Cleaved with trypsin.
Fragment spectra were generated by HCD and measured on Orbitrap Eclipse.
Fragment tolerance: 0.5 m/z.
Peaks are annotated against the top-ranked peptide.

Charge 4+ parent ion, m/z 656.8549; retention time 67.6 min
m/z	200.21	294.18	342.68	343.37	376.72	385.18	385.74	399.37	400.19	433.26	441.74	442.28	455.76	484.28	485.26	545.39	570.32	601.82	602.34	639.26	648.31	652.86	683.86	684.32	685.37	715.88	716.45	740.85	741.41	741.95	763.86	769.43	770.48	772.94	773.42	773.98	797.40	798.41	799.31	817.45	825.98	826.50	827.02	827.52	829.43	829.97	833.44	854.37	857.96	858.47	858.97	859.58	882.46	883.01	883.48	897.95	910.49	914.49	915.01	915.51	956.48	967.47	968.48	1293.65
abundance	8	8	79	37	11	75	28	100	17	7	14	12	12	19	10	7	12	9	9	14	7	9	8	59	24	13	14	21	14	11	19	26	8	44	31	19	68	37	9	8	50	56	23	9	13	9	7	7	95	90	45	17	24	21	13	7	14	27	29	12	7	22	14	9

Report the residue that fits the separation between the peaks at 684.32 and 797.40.
The spacing of 113.08 matches leucine or isoleucine (L/I), whose residue mass is 113.08.

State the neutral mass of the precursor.
2623.390 Da, obtained as 4 × (m/z − 1.00728).

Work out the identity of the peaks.
y2+	294.18
y9++	545.39
y10++	601.82
y12++	715.88
y13++	772.94
y14++	829.43
y15++	857.96
y16++	914.49
y21+++	826.50
b4+	570.32
b5+	684.32
b5++	342.68
b6+	797.40
b6++	399.37
b7+	910.49
b7++	455.76
b8+	967.47
b8++	484.28
a6+	769.43
b15++ or a7+	882.46
b5+ isotope	685.37
b6+ isotope	798.41
b8+ isotope	968.48

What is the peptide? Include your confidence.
{"FRHENIIGINDIIRAPTIEQM(+15.99)K": "99%"}

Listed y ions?
y2, y9, y10, y12, y13, y14, y15, y16 and y21.